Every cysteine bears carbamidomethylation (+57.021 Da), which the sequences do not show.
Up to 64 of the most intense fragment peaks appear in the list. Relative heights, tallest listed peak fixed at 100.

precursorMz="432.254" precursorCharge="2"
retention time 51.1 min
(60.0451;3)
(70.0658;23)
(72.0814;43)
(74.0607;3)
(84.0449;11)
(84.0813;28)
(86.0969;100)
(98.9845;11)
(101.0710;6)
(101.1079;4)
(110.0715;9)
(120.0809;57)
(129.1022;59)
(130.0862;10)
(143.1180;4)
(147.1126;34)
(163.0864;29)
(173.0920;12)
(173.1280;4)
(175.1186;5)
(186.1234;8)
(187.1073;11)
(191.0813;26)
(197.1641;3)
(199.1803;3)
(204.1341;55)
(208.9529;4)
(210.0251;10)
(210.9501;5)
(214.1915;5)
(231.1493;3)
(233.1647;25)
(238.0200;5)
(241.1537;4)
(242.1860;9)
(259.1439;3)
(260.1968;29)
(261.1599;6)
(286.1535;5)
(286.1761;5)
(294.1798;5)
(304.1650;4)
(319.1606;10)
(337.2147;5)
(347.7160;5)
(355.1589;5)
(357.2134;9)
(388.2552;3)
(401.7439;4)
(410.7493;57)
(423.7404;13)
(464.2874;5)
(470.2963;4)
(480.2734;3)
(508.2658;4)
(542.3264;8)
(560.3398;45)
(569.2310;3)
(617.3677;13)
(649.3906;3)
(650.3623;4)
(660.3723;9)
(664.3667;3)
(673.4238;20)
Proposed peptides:
- (+43.01)-FIKIDGK [favoured, 65%]
- (+43.01)-FLKIDGK [outside chance, 25%]
- something else [outside chance, 10%]
Identified fragments under the best match:
imm L/I 86.0969
y1-H2O+ 129.1022
imm F 120.0809
y2+ 204.1341
y5+ 560.3398
y1+ 147.1126
a1+ 163.0864
imm K-NH3 84.0813
b1+ 191.0813
y6+ 673.4238
p-NH3++ 423.7404
y2-NH3+ 187.1073
y1-NH3+ 130.0862
y3+ 319.1606
internal KID 357.2134
b5+ 660.3723
internal IK 242.1860
y5-H2O+ 542.3264
y2-H2O+ 186.1234
b2-H2O+ 286.1535
y6++ 337.2147
internal IK-CO 214.1915
internal IKID 470.2963
imm K 101.1079
b2+ 304.1650

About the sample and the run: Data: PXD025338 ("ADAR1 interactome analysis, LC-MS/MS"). The sample was obtained from Homo sapiens. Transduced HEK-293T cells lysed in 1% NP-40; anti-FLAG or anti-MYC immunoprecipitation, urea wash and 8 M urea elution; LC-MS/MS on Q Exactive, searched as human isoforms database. Recorded for this sample: strain: HEK-293T; material: cells. The peptides result from digestion with trypsin. The instrument was Q Exactive, and the fragmentation method was HCD.